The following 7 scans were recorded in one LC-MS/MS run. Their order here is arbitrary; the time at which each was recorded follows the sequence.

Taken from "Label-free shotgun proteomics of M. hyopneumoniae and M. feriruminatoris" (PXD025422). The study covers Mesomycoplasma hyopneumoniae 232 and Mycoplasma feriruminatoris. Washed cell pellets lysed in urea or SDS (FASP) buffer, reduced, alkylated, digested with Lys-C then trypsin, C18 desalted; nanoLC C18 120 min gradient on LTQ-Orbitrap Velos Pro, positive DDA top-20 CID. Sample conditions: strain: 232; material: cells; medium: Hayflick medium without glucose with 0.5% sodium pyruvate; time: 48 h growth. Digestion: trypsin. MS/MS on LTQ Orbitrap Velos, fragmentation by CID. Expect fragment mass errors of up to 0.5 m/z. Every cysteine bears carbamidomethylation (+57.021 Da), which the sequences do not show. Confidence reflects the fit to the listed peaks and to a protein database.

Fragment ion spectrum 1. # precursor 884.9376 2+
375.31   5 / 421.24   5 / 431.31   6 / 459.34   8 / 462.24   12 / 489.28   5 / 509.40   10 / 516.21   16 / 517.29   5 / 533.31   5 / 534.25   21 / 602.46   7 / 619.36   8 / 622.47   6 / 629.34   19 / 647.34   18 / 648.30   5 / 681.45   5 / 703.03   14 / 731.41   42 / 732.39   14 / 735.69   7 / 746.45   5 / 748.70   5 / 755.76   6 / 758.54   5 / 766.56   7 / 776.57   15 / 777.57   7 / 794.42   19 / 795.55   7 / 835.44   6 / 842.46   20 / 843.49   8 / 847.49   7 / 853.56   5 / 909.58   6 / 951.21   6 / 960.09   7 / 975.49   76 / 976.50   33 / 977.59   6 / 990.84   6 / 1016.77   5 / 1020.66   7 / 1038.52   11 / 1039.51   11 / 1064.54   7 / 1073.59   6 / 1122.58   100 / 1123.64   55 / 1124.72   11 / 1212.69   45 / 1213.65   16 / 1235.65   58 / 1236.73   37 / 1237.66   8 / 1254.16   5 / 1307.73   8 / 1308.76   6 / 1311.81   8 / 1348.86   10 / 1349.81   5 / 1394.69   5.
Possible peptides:
- GSEFILFDEPTASLDK	0.99
Annotated peaks:
375.31   5 "y3" / 421.24   5 "b4" / 431.31   6 "n/a" / 459.34   8 "n/a" / 462.24   12 "y4" / 489.28   5 "n/a" / 509.40   10 "n/a" / 516.21   16 "b5-H2O or y5-NH3" / 517.29   5 "n/a" / 533.31   5 "y5" / 534.25   21 "b5" / 602.46   7 "n/a" / 619.36   8 "a6" / 622.47   6 "n/a" / 629.34   19 "b6-H2O" / 647.34   18 "b6" / 648.30   5 "b6 isotope" / 681.45   5 "n/a" / 703.03   14 "n/a" / 731.41   42 "y7" / 732.39   14 "y7 isotope" / 735.69   7 "n/a" / 746.45   5 "n/a" / 748.70   5 "n/a" / 755.76   6 "n/a" / 758.54   5 "n/a" / 766.56   7 "a7" / 776.57   15 "n/a" / 777.57   7 "n/a" / 794.42   19 "b7" / 795.55   7 "b7 isotope" / 835.44   6 "n/a" / 842.46   20 "y8-H2O" / 843.49   8 "y8-H2O isotope" / 847.49   7 "n/a" / 853.56   5 "n/a" / 909.58   6 "b8" / 951.21   6 "n/a" / 960.09   7 "n/a" / 975.49   76 "y9" / 976.50   33 "y9 isotope" / 977.59   6 "n/a" / 990.84   6 "n/a" / 1016.77   5 "n/a" / 1020.66   7 "n/a" / 1038.52   11 "b9" / 1039.51   11 "n/a" / 1064.54   7 "n/a" / 1073.59   6 "n/a" / 1122.58   100 "y10" / 1123.64   55 "y10 isotope" / 1124.72   11 "n/a" / 1212.69   45 "n/a" / 1213.65   16 "n/a" / 1235.65   58 "y11" / 1236.73   37 "y11 isotope" / 1237.66   8 "n/a" / 1254.16   5 "n/a" / 1307.73   8 "b12" / 1308.76   6 "b12 isotope" / 1311.81   8 "n/a" / 1348.86   10 "y12" / 1349.81   5 "y12 isotope" / 1394.69   5 "b13".
Elution time: 93.6 minutes

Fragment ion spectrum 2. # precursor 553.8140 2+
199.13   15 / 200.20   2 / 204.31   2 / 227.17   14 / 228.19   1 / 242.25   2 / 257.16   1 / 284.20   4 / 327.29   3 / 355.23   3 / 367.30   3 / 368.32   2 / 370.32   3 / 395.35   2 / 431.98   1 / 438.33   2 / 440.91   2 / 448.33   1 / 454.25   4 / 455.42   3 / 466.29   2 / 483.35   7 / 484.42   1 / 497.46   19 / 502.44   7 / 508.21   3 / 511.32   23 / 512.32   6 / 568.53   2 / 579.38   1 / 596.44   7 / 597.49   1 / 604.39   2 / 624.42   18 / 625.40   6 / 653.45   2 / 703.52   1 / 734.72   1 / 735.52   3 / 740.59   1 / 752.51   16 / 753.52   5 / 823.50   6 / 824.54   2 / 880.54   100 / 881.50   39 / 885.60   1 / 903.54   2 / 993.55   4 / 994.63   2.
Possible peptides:
- LLGAQIGSYGK	0.99
Annotated peaks:
199.13   15 "a2" / 200.20   2 "n/a" / 204.31   2 "n/a" / 227.17   14 "b2" / 228.19   1 "n/a" / 242.25   2 "n/a" / 257.16   1 "n/a" / 284.20   4 "b3" / 327.29   3 "a4" / 355.23   3 "b4" / 367.30   3 "y3" / 368.32   2 "n/a" / 370.32   3 "n/a" / 395.35   2 "n/a" / 431.98   1 "n/a" / 438.33   2 "n/a" / 440.91   2 "y9++" / 448.33   1 "n/a" / 454.25   4 "y4" / 455.42   3 "n/a" / 466.29   2 "b5-NH3" / 483.35   7 "b5" / 484.42   1 "b5 isotope" / 497.46   19 "y10++" / 502.44   7 "n/a" / 508.21   3 "n/a" / 511.32   23 "y5" / 512.32   6 "y5 isotope" / 568.53   2 "n/a" / 579.38   1 "n/a" / 596.44   7 "b6" / 597.49   1 "b6 isotope" / 604.39   2 "n/a" / 624.42   18 "y6" / 625.40   6 "y6 isotope" / 653.45   2 "b7" / 703.52   1 "n/a" / 734.72   1 "n/a" / 735.52   3 "y7-NH3" / 740.59   1 "n/a" / 752.51   16 "y7" / 753.52   5 "y7 isotope" / 823.50   6 "y8" / 824.54   2 "y8 isotope" / 880.54   100 "y9" / 881.50   39 "y9 isotope" / 885.60   1 "n/a" / 903.54   2 "b9" / 993.55   4 "y10" / 994.63   2 "y10 isotope".
Elution time: 57.9 minutes

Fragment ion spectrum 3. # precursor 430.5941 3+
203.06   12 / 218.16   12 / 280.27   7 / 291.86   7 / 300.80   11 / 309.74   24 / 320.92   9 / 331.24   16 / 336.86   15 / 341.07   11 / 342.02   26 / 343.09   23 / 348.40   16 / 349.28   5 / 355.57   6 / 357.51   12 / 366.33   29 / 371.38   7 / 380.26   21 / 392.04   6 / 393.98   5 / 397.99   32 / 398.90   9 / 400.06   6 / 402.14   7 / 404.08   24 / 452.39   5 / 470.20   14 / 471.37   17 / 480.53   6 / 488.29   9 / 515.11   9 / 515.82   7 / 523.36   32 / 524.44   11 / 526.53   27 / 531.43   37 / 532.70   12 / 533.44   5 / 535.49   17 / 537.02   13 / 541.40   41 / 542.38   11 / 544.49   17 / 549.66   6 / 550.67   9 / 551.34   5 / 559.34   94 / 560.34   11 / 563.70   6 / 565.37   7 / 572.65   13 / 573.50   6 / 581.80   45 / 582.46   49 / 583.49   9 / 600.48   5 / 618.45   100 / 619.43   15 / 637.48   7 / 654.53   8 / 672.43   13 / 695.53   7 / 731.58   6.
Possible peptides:
- TTLTAAISTVLAK	0.99
Annotated peaks:
203.06   12 "b2" / 218.16   12 "y2" / 280.27   7 "b6++" / 291.86   7 "n/a" / 300.80   11 "n/a" / 309.74   24 "y6++" / 320.92   9 "n/a" / 331.24   16 "y3" / 336.86   15 "b7++" / 341.07   11 "n/a" / 342.02   26 "n/a" / 343.09   23 "n/a" / 348.40   16 "n/a" / 349.28   5 "n/a" / 355.57   6 "n/a" / 357.51   12 "n/a" / 366.33   29 "y7++" / 371.38   7 "n/a" / 380.26   21 "b8++" / 392.04   6 "n/a" / 393.98   5 "n/a" / 397.99   32 "n/a" / 398.90   9 "n/a" / 400.06   6 "n/a" / 402.14   7 "n/a" / 404.08   24 "n/a" / 452.39   5 "n/a" / 470.20   14 "n/a" / 471.37   17 "n/a" / 480.53   6 "n/a" / 488.29   9 "b5" / 515.11   9 "n/a" / 515.82   7 "n/a" / 523.36   32 "n/a" / 524.44   11 "n/a" / 526.53   27 "n/a" / 531.43   37 "y5" / 532.70   12 "n/a" / 533.44   5 "n/a" / 535.49   17 "n/a" / 537.02   13 "b11++" / 541.40   41 "n/a" / 542.38   11 "n/a" / 544.49   17 "y11++" / 549.66   6 "n/a" / 550.67   9 "n/a" / 551.34   5 "n/a" / 559.34   94 "b6" / 560.34   11 "b6 isotope" / 563.70   6 "n/a" / 565.37   7 "n/a" / 572.65   13 "b12++" / 573.50   6 "n/a" / 581.80   45 "n/a" / 582.46   49 "n/a" / 583.49   9 "n/a" / 600.48   5 "n/a" / 618.45   100 "y6" / 619.43   15 "y6 isotope" / 637.48   7 "n/a" / 654.53   8 "n/a" / 672.43   13 "b7" / 695.53   7 "n/a" / 731.58   6 "y7".
Elution time: 92.2 minutes

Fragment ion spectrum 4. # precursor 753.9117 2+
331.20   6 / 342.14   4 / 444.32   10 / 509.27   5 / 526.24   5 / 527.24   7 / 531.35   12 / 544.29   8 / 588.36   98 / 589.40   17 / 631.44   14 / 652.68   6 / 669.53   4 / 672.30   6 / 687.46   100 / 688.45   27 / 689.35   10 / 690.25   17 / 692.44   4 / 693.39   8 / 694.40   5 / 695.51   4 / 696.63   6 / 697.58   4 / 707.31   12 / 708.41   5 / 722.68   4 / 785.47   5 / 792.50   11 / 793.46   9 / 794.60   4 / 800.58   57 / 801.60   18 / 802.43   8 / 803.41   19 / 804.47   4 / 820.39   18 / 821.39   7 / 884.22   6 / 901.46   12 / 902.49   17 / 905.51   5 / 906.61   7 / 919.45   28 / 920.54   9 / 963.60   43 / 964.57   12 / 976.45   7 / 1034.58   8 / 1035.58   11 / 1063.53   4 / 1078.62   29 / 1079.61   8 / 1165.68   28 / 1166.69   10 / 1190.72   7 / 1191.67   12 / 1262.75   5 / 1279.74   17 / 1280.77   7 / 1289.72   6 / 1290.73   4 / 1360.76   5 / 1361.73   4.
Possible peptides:
- GGINSDYIVGSLLAK	0.99
Annotated peaks:
331.20   6 "y3" / 342.14   4 "b4" / 444.32   10 "y4" / 509.27   5 "n/a" / 526.24   5 "b6-H2O" / 527.24   7 "b6-NH3" / 531.35   12 "y5" / 544.29   8 "b6" / 588.36   98 "y6" / 589.40   17 "y6 isotope" / 631.44   14 "y12-H2O++" / 652.68   6 "n/a" / 669.53   4 "y7-H2O" / 672.30   6 "n/a" / 687.46   100 "y7" / 688.45   27 "y7 isotope" / 689.35   10 "n/a" / 690.25   17 "b7-NH3" / 692.44   4 "n/a" / 693.39   8 "n/a" / 694.40   5 "n/a" / 695.51   4 "n/a" / 696.63   6 "n/a" / 697.58   4 "n/a" / 707.31   12 "b7" / 708.41   5 "b7 isotope" / 722.68   4 "n/a" / 785.47   5 "n/a" / 792.50   11 "n/a" / 793.46   9 "n/a" / 794.60   4 "n/a" / 800.58   57 "y8" / 801.60   18 "y8 isotope" / 802.43   8 "n/a" / 803.41   19 "b8-NH3" / 804.47   4 "b8-NH3 isotope" / 820.39   18 "b8" / 821.39   7 "b8 isotope" / 884.22   6 "n/a" / 901.46   12 "b9-H2O" / 902.49   17 "b9-NH3" / 905.51   5 "n/a" / 906.61   7 "n/a" / 919.45   28 "b9" / 920.54   9 "b9 isotope" / 963.60   43 "y9" / 964.57   12 "y9 isotope" / 976.45   7 "b10" / 1034.58   8 "n/a" / 1035.58   11 "n/a" / 1063.53   4 "b11" / 1078.62   29 "y10" / 1079.61   8 "y10 isotope" / 1165.68   28 "y11" / 1166.69   10 "y11 isotope" / 1190.72   7 "n/a" / 1191.67   12 "n/a" / 1262.75   5 "y12-NH3" / 1279.74   17 "y12" / 1280.77   7 "y12 isotope" / 1289.72   6 "b13" / 1290.73   4 "b13 isotope" / 1360.76   5 "b14" / 1361.73   4 "b14 isotope".
Elution time: 89.4 minutes

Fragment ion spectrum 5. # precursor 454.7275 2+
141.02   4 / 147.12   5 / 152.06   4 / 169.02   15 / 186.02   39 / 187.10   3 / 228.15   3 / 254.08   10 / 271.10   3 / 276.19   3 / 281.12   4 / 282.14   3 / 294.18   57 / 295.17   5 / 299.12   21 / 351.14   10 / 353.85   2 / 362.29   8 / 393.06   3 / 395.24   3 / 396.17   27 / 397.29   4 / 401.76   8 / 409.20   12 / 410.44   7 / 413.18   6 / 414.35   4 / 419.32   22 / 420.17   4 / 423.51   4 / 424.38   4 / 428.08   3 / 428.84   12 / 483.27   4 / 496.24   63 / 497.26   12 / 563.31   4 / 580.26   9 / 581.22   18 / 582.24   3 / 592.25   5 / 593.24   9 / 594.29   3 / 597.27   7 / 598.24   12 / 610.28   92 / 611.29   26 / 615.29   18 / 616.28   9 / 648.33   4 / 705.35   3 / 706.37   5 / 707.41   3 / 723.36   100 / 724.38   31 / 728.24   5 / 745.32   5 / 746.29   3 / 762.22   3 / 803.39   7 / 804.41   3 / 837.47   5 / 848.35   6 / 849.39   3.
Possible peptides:
- ANLNSDFK	0.99
Annotated peaks:
141.02   4 "n/a" / 147.12   5 "y1" / 152.06   4 "n/a" / 169.02   15 "b2-NH3" / 186.02   39 "b2" / 187.10   3 "n/a" / 228.15   3 "n/a" / 254.08   10 "n/a" / 271.10   3 "a3" / 276.19   3 "y2-H2O" / 281.12   4 "b3-H2O" / 282.14   3 "n/a" / 294.18   57 "y2" / 295.17   5 "n/a" / 299.12   21 "b3" / 351.14   10 "n/a" / 353.85   2 "n/a" / 362.29   8 "y6++" / 393.06   3 "n/a" / 395.24   3 "b4-H2O" / 396.17   27 "b4-NH3" / 397.29   4 "b4-NH3 isotope" / 401.76   8 "n/a" / 409.20   12 "y3" / 410.44   7 "n/a" / 413.18   6 "b4" / 414.35   4 "n/a" / 419.32   22 "y7++" / 420.17   4 "n/a" / 423.51   4 "n/a" / 424.38   4 "n/a" / 428.08   3 "n/a" / 428.84   12 "n/a" / 483.27   4 "b5-NH3" / 496.24   63 "y4" / 497.26   12 "y4 isotope" / 563.31   4 "n/a" / 580.26   9 "n/a" / 581.22   18 "n/a" / 582.24   3 "n/a" / 592.25   5 "y5-H2O" / 593.24   9 "y5-NH3" / 594.29   3 "y5-NH3 isotope" / 597.27   7 "b6-H2O" / 598.24   12 "b6-NH3" / 610.28   92 "y5" / 611.29   26 "y5 isotope" / 615.29   18 "b6" / 616.28   9 "b6 isotope" / 648.33   4 "n/a" / 705.35   3 "y6-H2O" / 706.37   5 "y6-NH3" / 707.41   3 "y6-NH3 isotope" / 723.36   100 "y6" / 724.38   31 "y6 isotope" / 728.24   5 "n/a" / 745.32   5 "b7-NH3" / 746.29   3 "b7-NH3 isotope" / 762.22   3 "n/a" / 803.39   7 "n/a" / 804.41   3 "n/a" / 837.47   5 "y7" / 848.35   6 "n/a" / 849.39   3 "n/a".
Elution time: 36.7 minutes

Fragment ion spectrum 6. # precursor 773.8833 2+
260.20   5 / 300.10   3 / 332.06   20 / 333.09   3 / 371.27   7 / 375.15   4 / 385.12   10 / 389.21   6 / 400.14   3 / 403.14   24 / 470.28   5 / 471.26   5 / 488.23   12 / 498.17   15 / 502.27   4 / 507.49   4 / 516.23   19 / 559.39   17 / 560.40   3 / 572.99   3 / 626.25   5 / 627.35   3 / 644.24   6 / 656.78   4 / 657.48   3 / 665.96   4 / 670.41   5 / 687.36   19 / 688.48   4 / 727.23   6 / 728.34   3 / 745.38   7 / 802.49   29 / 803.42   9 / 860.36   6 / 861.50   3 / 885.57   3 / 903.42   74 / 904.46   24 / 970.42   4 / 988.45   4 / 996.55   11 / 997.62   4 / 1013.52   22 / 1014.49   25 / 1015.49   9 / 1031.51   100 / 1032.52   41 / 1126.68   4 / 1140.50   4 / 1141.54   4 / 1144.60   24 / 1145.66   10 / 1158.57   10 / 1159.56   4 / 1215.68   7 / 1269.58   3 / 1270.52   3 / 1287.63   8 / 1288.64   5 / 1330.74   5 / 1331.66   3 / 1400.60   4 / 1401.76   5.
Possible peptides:
- SEDAIQTDQGLELK	0.99
Annotated peaks:
260.20   5 "y2" / 300.10   3 "n/a" / 332.06   20 "b3" / 333.09   3 "n/a" / 371.27   7 "y3-H2O" / 375.15   4 "a4" / 385.12   10 "b4-H2O" / 389.21   6 "y3" / 400.14   3 "n/a" / 403.14   24 "b4" / 470.28   5 "n/a" / 471.26   5 "n/a" / 488.23   12 "a5" / 498.17   15 "b5-H2O" / 502.27   4 "y4" / 507.49   4 "n/a" / 516.23   19 "b5" / 559.39   17 "y5" / 560.40   3 "y5 isotope" / 572.99   3 "y10++" / 626.25   5 "b6-H2O" / 627.35   3 "n/a" / 644.24   6 "b6" / 656.78   4 "n/a" / 657.48   3 "n/a" / 665.96   4 "y12++" / 670.41   5 "y6-NH3" / 687.36   19 "y6" / 688.48   4 "y6 isotope" / 727.23   6 "b7-H2O" / 728.34   3 "n/a" / 745.38   7 "b7" / 802.49   29 "y7" / 803.42   9 "y7 isotope" / 860.36   6 "b8" / 861.50   3 "b8 isotope" / 885.57   3 "y8-H2O" / 903.42   74 "y8" / 904.46   24 "y8 isotope" / 970.42   4 "b9-H2O" / 988.45   4 "b9" / 996.55   11 "n/a" / 997.62   4 "n/a" / 1013.52   22 "y9-H2O" / 1014.49   25 "y9-NH3" / 1015.49   9 "y9-NH3 isotope" / 1031.51   100 "y9" / 1032.52   41 "y9 isotope" / 1126.68   4 "y10-H2O" / 1140.50   4 "b11-H2O" / 1141.54   4 "n/a" / 1144.60   24 "y10" / 1145.66   10 "y10 isotope" / 1158.57   10 "b11" / 1159.56   4 "b11 isotope" / 1215.68   7 "y11" / 1269.58   3 "b12-H2O" / 1270.52   3 "n/a" / 1287.63   8 "b12" / 1288.64   5 "b12 isotope" / 1330.74   5 "y12" / 1331.66   3 "y12 isotope" / 1400.60   4 "b13" / 1401.76   5 "n/a".
Elution time: 57.6 minutes

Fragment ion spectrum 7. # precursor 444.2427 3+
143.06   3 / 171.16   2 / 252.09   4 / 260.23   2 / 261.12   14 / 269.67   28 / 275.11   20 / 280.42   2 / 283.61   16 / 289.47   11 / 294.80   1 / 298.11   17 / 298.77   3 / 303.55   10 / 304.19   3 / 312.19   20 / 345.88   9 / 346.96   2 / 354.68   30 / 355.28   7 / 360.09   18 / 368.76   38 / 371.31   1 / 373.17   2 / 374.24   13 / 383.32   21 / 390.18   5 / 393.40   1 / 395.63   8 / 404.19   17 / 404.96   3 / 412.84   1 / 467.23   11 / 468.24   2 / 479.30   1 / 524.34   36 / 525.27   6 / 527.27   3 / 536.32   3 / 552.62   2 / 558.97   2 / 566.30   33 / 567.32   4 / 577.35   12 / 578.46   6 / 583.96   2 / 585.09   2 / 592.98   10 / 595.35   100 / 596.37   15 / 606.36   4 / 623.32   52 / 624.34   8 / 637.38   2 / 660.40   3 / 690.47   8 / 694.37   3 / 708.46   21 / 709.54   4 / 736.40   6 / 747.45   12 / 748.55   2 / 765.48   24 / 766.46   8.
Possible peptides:
- AHGSNVGIATYIK	0.99
Annotated peaks:
143.06   3 "n/a" / 171.16   2 "n/a" / 252.09   4 "n/a" / 260.23   2 "y2" / 261.12   14 "n/a" / 269.67   28 "n/a" / 275.11   20 "n/a" / 280.42   2 "n/a" / 283.61   16 "b6++" / 289.47   11 "n/a" / 294.80   1 "n/a" / 298.11   17 "n/a" / 298.77   3 "n/a" / 303.55   10 "n/a" / 304.19   3 "n/a" / 312.19   20 "b7++" / 345.88   9 "y6-H2O++" / 346.96   2 "n/a" / 354.68   30 "y6++" / 355.28   7 "n/a" / 360.09   18 "n/a" / 368.76   38 "b8++" / 371.31   1 "n/a" / 373.17   2 "n/a" / 374.24   13 "y7-H2O++" / 383.32   21 "y7++" / 390.18   5 "n/a" / 393.40   1 "n/a" / 395.63   8 "n/a" / 404.19   17 "b9++" / 404.96   3 "n/a" / 412.84   1 "n/a" / 467.23   11 "b5" / 468.24   2 "b5 isotope" / 479.30   1 "n/a" / 524.34   36 "y4" / 525.27   6 "y4 isotope" / 527.27   3 "n/a" / 536.32   3 "b11++" / 552.62   2 "n/a" / 558.97   2 "n/a" / 566.30   33 "b6" / 567.32   4 "b6 isotope" / 577.35   12 "y5-H2O" / 578.46   6 "y5-H2O isotope" / 583.96   2 "n/a" / 585.09   2 "n/a" / 592.98   10 "b12++" / 595.35   100 "y5" / 596.37   15 "y5 isotope" / 606.36   4 "n/a" / 623.32   52 "b7" / 624.34   8 "b7 isotope" / 637.38   2 "n/a" / 660.40   3 "n/a" / 690.47   8 "y6-H2O" / 694.37   3 "n/a" / 708.46   21 "y6" / 709.54   4 "y6 isotope" / 736.40   6 "b8" / 747.45   12 "y7-H2O" / 748.55   2 "y7-H2O isotope" / 765.48   24 "y7" / 766.46   8 "y7 isotope".
Elution time: 51.6 minutes